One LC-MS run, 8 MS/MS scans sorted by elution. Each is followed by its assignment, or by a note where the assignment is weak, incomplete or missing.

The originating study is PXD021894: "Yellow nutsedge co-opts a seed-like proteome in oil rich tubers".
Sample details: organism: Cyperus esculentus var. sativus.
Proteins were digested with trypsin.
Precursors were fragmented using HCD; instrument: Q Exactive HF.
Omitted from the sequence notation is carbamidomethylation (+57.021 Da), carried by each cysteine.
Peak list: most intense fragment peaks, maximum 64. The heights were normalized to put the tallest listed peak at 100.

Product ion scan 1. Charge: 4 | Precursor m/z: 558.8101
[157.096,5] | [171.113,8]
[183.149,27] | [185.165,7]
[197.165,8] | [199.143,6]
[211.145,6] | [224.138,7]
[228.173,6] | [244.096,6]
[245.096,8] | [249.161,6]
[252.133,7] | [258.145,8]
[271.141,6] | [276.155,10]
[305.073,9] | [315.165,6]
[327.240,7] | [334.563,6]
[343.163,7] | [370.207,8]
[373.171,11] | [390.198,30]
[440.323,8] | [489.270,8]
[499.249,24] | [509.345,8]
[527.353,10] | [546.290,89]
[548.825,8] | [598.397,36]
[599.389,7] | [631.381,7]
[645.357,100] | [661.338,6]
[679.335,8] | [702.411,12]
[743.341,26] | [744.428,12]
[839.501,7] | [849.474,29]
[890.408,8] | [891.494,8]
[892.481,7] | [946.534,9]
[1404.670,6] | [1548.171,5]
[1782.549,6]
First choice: KVVISAPSKDAPM(+15.99)FVVGVNEK picked at isotope +1 (99%)
Bonds covered: 14 of 20
Ion assignments: 645.357 (y(6)); 546.290 (y(5)); 598.397 (b(6)); 390.198 (y(3)); 499.249 (internal PSKDA); 744.428 (y(7)); 373.171 (y(3)-NH3); 276.155 (y(2)); 527.353 (b(5)); 370.207 (internal VGVN); 548.825 (b(11)(2+)); 258.145 (y(2)-H2O); 509.345 (b(5)-H2O); 891.494 (y(8)); 440.323 (b(4)); 489.270 (y(4)); 245.096 (internal PM(+15.99)); 327.240 (b(3)); 343.163 (internal VNE); 315.165 (internal KDA); 228.173 (b(2)); 271.141 (internal GVN); 211.145 (b(2)-NH3); 244.096 (internal NE); 661.338 (y(12)(2+)); 199.143 (internal VV); 157.096 (internal VG)

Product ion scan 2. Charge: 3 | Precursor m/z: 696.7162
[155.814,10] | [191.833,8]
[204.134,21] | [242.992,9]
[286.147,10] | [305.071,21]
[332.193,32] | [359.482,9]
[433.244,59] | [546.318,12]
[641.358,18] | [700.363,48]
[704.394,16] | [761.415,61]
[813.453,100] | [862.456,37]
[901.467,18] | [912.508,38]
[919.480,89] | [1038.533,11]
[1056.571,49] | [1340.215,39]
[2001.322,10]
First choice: GTGAKIDGLVSGIGTGGTITGAGK (75%)
Ion assignments: 813.453 (b(9)); 919.480 (y(11)); 761.415 (y(9)); 433.244 (y(5)); 1056.571 (b(12)); 700.363 (b(8)); 912.508 (b(10)); 862.456 (y(10)); 332.193 (y(4)); 204.134 (y(2)); 901.467 (y(11)-H2O); 704.394 (y(8)); 546.318 (y(6))

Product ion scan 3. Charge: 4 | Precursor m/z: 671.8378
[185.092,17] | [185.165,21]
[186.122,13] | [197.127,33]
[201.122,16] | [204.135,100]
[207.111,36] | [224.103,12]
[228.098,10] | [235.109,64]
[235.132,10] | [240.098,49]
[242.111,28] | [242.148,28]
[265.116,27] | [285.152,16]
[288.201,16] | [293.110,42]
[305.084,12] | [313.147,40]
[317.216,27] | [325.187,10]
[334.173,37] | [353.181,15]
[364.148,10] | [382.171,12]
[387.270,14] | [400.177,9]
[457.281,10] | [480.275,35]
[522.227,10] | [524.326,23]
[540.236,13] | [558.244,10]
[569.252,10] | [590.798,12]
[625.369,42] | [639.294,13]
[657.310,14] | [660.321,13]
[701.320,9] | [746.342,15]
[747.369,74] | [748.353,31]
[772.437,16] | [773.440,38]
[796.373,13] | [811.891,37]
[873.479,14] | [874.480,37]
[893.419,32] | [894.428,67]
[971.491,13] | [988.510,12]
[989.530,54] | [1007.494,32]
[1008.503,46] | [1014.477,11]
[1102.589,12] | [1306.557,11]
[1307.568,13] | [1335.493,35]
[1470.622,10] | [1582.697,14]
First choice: AAVPSGASTGVYEALELRDGGSDYLGK picked at isotope +1 (90%)
Bonds covered: 10 of 26
Ion assignments: 204.135 (y(2)); 747.369 (y(14)(2+)); 313.147 (internal PSGA); 811.891 (y(15)(2+)); 334.173 (internal YLG); 480.275 (y(4)); 893.419 (y(16)(2+)); 242.111 (internal PSG); 242.148 (b(3)); 317.216 (y(3)); 971.491 (y(18)(2+)); 796.373 (y(8)); 186.122 (y(2)-H2O); 224.103 (internal PSG-H2O); 590.798 (y(11)(2+)); 364.148 (internal YEA); 400.177 (internal PSGAS)

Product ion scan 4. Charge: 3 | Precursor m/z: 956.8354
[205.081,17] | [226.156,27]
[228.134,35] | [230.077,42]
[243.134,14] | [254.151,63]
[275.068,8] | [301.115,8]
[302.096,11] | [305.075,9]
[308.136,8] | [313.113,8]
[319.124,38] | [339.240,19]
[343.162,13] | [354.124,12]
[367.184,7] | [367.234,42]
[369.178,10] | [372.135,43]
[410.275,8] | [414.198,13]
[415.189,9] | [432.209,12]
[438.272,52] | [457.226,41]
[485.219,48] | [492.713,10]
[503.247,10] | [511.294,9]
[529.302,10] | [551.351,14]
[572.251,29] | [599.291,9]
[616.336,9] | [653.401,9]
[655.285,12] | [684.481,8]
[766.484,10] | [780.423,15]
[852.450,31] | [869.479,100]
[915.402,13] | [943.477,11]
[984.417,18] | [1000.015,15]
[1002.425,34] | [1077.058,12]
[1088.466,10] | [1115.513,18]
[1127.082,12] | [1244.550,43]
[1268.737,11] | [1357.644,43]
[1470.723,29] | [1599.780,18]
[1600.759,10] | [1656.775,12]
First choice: M(+15.99)SHISTGGGASLELLEGKTLPGVLALNDA picked at isotope +1 (95%)
Bonds covered: 19 of 28
Ion assignments: 869.479 (y(9)); 254.151 (internal PGV); 438.272 (internal PGVLA); 485.219 (b(4)); 1357.644 (b(14)); 1244.550 (b(13)); 372.135 (b(3)); 230.077 (internal ND); 367.234 (internal LPGV); 457.226 (a(4)); 319.124 (y(3)); 228.134 (internal LN); 1002.425 (b(11)); 852.450 (y(9)-NH3); 1470.723 (b(15)); 572.251 (b(5)); 1115.513 (b(12)); 984.417 (b(11)-H2O); 1599.780 (b(16)); 205.081 (y(2)); 1000.015 (b(20)(2+)); 243.134 (internal LE); 343.162 (internal LND); 414.198 (y(4)-H2O); 915.402 (b(10)); 1077.058 (b(22)(2+)); 655.285 (b(6)-H2O); 1656.775 (b(17)); 432.209 (y(4)); 354.124 (b(3)-H2O); 1268.737 (y(13)); 943.477 (b(19)(2+)); 302.096 (y(3)-NH3); 503.247 (y(5)); 492.713 (b(11)-H2O(2+)); 616.336 (y(6)); 415.189 (y(4)-NH3); 308.136 (b(3)-CH4SO); 301.115 (y(3)-H2O)

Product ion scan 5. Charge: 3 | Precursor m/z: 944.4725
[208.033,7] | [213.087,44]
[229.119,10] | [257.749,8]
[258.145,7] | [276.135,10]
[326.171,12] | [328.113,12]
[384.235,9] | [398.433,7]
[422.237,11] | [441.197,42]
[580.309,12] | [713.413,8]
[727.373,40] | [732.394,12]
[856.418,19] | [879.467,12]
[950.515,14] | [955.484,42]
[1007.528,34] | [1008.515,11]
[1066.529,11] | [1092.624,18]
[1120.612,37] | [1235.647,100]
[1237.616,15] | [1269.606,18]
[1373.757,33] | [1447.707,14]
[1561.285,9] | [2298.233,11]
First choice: TLFRDVFAGIDPDLDAQVEFGTFQK picked at isotope +2 (98%)
Bonds covered: 13 of 24
Ion assignments: 1235.647 (b(11)); 213.087 (internal DP); 955.484 (y(8)); 441.197 (internal IDPD); 727.373 (y(6)); 1120.612 (b(10)); 1007.528 (b(9)); 856.418 (y(7)); 1269.606 (y(11)); 1447.707 (b(13)); 950.515 (b(8)); 732.394 (b(6)); 879.467 (b(7)); 580.309 (y(5)); 326.171 (internal IDP); 328.113 (internal DPD); 1066.529 (y(9)-NH3); 422.237 (y(3)); 276.135 (internal FQ); 229.119 (internal ID); 258.145 (y(2)-NH3)

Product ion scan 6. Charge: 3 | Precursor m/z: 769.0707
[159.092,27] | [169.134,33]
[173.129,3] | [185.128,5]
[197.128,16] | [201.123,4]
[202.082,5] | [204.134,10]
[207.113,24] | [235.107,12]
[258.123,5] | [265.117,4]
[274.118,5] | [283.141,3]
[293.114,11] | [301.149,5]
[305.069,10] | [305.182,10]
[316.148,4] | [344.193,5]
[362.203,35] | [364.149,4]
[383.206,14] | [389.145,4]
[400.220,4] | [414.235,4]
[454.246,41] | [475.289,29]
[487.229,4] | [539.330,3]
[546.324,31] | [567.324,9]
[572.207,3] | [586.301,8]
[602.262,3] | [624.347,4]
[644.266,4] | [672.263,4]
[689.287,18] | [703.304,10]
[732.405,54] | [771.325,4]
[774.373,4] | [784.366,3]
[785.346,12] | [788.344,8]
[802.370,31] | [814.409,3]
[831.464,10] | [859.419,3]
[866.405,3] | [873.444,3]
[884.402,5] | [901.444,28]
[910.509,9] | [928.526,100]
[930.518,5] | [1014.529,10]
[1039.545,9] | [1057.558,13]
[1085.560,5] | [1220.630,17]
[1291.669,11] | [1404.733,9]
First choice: VTN(+0.98)WSNVVIAYEPVWAIGTGK (95%); alternatively VTNWSN(+0.98)VVIAYEPVWAIGTGK (5%)
The peaks do not settle the modification site.
Bonds covered: 16 of 20
Ion assignments, taking the likeliest candidate: 928.526 (y(9)); 732.405 (y(7)); 454.246 (internal PVWA); 362.203 (y(4)); 169.134 (internal PV-CO); 802.370 (b(7)); 546.324 (y(6)); 475.289 (y(5)); 901.444 (b(8)); 159.092 (W immonium); 207.113 (internal AY-CO); 1220.630 (y(11)); 197.128 (internal PV); 383.206 (internal PVW); 1057.558 (y(10)); 235.107 (internal AY); 785.346 (b(7)-NH3); 293.114 (internal YE); 1291.669 (y(12)); 204.134 (y(2)); 305.182 (y(3)); 831.464 (y(8)); 703.304 (b(6)); 1014.529 (b(9)); 1039.545 (y(10)-H2O); 910.509 (y(9)-H2O); 301.149 (internal SNV); 344.193 (y(4)-H2O); 1085.560 (b(10)); 258.123 (internal WA); 185.128 (internal IA); 202.082 (internal SN); 274.118 (internal WS); 201.123 (b(2)); 400.220 (internal SNVV); 316.148 (b(3)); 389.145 (internal N(+0.98)WS); 487.229 (internal WSNV); 265.117 (internal YE-CO); 624.347 (internal PVWAIG); 364.149 (internal AYE); 774.373 (a(7)); 784.366 (b(7)-H2O); 173.129 (a(2)); 873.444 (a(8)); 283.141 (internal SNV-H2O)

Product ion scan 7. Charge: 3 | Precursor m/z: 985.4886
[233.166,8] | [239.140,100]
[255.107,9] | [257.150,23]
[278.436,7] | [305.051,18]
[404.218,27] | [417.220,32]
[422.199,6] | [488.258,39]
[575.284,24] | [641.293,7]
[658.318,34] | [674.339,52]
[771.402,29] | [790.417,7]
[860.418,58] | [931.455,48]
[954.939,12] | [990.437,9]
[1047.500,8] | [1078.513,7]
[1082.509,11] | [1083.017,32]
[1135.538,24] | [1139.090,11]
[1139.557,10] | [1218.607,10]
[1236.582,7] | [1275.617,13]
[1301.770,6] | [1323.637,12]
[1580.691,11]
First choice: TLFNGTLALTGRDQETTGFAWWAGNAR (90%)
Bonds covered: 8 of 26
Ion assignments: 860.418 (y(7)); 674.339 (y(6)); 931.455 (y(8)); 488.258 (y(5)); 417.220 (y(4)); 1135.538 (y(10)); 1078.513 (y(9)); 1236.582 (y(11)); 422.199 (y(7)-NH3(2+))

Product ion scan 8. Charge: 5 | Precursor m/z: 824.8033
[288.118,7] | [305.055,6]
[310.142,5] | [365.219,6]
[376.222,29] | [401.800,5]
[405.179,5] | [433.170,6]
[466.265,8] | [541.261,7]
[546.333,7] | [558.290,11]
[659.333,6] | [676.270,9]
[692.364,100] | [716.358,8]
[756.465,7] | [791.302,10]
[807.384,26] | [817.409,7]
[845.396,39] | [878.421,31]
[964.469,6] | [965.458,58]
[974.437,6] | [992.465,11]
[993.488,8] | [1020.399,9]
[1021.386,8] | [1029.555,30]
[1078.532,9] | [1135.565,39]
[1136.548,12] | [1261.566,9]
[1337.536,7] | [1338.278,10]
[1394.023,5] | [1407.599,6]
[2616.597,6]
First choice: VLYLGPLSGEPPSYLTGEFPGDYGWDTAGLSADPETFAK picked at isotope +2 (90%)
Bonds covered: 12 of 38
Ion assignments: 692.364 (y(6)); 965.458 (y(9)); 1135.565 (y(11)); 878.421 (y(8)); 1029.555 (b(10)); 376.222 (b(3)); 807.384 (y(7)); 558.290 (internal PPSYL); 676.270 (internal PGDYGW); 1078.532 (y(10)); 466.265 (y(4)); 756.465 (b(7)); 546.333 (b(5)); 288.118 (internal TGE); 365.219 (y(3)); 433.170 (internal PGDY)